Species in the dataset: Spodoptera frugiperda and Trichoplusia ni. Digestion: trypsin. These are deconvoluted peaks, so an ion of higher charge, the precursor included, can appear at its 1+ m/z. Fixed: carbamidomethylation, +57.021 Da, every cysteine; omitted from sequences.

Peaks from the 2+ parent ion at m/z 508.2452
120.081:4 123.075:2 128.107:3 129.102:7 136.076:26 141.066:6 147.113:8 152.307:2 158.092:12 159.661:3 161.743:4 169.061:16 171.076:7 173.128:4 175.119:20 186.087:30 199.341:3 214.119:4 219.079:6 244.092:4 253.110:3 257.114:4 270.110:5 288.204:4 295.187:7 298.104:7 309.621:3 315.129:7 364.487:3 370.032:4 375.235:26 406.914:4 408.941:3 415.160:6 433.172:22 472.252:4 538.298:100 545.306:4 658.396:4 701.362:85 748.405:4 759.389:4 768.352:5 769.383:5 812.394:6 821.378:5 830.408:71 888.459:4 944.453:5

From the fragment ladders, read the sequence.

A precursor at m/z 508.2452 with charge 2+ means a neutral mass of 1014.476 Da.

y ladder as read from the C-terminus, with water plus a proton (19.018) as the base:
y1 175.119: +156.101 = R
y2 288.204: +113.085 = L/I
y3 375.235: +87.031 = S
y4 538.298: +163.063 = Y
y5 701.362: +163.064 = Y
y6 830.408: +129.046 = E
y7 944.453: +114.045 = N
Beyond the last y ion, up to the whole peptide (MH+): 71.03 = A

We read the b series from the N-terminus, starting from a proton (1.007):
b2 186.087: +185.080 = maybe A + N, or G + Q; order not shown
b3 315.129: +129.042 = E

Matched peptide: ANEYYSLR. Calculated mass: 1014.477 Da. Telling L from I takes more than these masses.

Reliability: secure, 99%
Assignments: {"y4": 538.298, "y5": 701.362, "y6": 830.408, "b2": 186.087, "y3": 375.235, "immonium Y": 136.076, "y1": 175.119, "b2-NH3": 169.061, "a2": 158.092, "b3-NH3": 298.104, "b3": 315.129, "y6-H2O": 812.394, "y7": 944.453, "y2": 288.204, "int. NE": 244.092}